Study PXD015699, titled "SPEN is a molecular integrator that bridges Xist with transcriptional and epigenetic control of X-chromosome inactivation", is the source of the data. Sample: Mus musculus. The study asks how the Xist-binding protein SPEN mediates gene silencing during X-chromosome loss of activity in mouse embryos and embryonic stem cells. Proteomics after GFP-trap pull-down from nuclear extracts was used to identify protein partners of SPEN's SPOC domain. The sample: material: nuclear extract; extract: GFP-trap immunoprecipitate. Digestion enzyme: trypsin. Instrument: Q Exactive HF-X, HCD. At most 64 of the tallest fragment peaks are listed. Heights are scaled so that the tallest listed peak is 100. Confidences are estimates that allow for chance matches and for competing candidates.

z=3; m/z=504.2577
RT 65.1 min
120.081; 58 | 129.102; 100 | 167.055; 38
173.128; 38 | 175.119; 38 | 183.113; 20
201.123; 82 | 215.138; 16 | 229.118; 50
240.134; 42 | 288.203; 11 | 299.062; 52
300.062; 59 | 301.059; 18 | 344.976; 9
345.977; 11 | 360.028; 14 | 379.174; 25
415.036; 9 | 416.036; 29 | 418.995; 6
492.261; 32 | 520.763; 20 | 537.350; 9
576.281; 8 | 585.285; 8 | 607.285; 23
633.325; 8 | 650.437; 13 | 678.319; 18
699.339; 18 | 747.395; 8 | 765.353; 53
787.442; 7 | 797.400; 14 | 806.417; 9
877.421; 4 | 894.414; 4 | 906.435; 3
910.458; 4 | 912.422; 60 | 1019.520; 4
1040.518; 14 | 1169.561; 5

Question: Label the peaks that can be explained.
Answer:
ion	m/z
y1	175.119
y3	379.174
y4	492.261
y5	607.285
y6	678.319
y7	765.353
y8	912.422
y9	1040.518
y9^2	520.763
y10	1169.561
y10^2	585.285
y12^2	699.339
b2	229.118
y8-H2O	894.414
y10-H2O^2	576.281
a2	201.123
int. LT	215.138
immonium F	120.081

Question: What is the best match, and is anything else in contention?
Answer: IDIEKFSADLTCR
Est. probability: 0.99

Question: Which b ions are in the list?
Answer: b2.

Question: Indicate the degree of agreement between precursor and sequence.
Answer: theoretical_mz=504.2572; error=+1.0 ppm.

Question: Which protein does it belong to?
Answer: Transcription elongation factor SPT6 (Supt6h, Q62383), residues 1270 to 1282; the same sequence is also encoded elsewhere (other genes: 1).